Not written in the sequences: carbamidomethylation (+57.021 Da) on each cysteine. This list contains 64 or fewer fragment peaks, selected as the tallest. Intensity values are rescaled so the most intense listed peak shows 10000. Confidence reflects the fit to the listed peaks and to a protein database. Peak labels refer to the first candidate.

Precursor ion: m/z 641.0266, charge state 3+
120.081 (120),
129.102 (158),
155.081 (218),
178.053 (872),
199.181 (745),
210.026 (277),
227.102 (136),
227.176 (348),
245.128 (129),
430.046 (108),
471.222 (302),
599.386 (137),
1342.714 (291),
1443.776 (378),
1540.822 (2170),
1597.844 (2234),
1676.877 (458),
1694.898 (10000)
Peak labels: {"y5+": 599.39, "y11+": 1342.71, "y12+": 1443.78, "y13+": 1540.82, "y14+": 1597.84, "y15+": 1694.90, "b2+": 227.18, "y15-H2O+": 1676.88, "a2+": 199.18, "int(PG)": 155.08}
Matches: {"LLPGPTGERNTWTLLPR": "90%"}
Monoisotopic mass: 1920.0581 Da
Mass error: -0.1 ppm
Share of listed intensity explained: 89%
Species: Escherichia coli
Neutral mass: 1920.058 Da
Order not fixed by the main ion series: G7-W12, T13-R17

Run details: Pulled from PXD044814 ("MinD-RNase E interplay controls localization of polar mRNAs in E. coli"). The specimen is from Escherichia coli. Recorded for this sample: strain: chi1488 (minicell-producing); material: minicells (cell poles); extract: anti-GFP pull-down of MS2-GFP-bound RNA, on-bead tryptic digest. Proteolysis was carried out with trypsin. The spectra were recorded on Q Exactive Plus. These are deconvoluted peaks, so an ion of higher charge, the precursor included, can appear at its 1+ m/z.